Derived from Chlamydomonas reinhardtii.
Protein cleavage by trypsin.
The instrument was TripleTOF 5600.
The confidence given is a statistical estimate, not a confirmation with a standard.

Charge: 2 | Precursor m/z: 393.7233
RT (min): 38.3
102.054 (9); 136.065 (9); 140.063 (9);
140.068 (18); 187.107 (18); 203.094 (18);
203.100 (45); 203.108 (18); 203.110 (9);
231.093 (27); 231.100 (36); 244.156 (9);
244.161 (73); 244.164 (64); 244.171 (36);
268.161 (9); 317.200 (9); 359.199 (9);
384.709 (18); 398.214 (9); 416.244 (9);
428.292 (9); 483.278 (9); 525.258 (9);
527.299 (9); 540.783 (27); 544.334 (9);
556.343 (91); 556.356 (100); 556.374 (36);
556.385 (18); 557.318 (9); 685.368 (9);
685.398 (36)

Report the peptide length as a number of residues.
Residues: 8.

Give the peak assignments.
ion	m/z
y2 +PK	244.164
y4 +AL	428.292
y6 +GA	556.343
y7 +E	685.398
b2 +TE	231.100
a2	203.108

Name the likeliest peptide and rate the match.
TEGAALPK
Assignment confidence: 0.95
Not ruled out: none in contention